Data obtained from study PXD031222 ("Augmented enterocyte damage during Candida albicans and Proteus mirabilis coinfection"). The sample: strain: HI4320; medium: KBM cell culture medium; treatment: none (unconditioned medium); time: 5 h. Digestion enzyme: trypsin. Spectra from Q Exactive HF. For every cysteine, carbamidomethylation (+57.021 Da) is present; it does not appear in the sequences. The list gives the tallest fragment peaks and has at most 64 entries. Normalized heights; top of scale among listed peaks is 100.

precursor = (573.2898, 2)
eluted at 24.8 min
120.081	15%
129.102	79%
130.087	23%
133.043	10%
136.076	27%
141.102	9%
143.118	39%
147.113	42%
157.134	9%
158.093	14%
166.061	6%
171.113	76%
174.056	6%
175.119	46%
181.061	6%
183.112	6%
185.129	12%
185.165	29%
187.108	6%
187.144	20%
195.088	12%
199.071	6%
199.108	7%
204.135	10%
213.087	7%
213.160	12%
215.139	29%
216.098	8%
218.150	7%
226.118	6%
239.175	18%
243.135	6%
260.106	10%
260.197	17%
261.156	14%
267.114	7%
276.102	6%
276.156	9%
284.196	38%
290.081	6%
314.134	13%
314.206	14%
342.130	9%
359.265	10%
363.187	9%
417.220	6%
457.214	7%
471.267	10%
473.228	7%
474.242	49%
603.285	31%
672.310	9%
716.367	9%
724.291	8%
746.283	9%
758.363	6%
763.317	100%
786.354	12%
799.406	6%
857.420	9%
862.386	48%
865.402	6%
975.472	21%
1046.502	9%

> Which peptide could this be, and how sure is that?
#1 VALVCEGGGQR | 99%

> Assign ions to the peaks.
175.119 is y1 +R | 417.220 is y4 +GGQ | 474.242 is y5 +G | 603.285 is y6 +E | 763.317 is y7 +C | 862.386 is y8 +V | 975.472 is y9 +L | 1046.502 is y10 +A | 171.113 is b2 +VA | 284.196 is b3 +L | 158.093 is y1-NH3 | 457.214 is y5-NH3 | 746.283 is y7-NH3 | 143.118 is a2 | 157.134 is internal AL-CO | 185.129 is internal AL | 185.165 is internal LV-CO | 213.160 is internal LV | 260.106 is internal VC | 290.081 is internal CE | 133.043 is imm(C(cam))

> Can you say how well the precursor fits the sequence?
Error in ppm: -0.7 (calculated m/z 573.2902).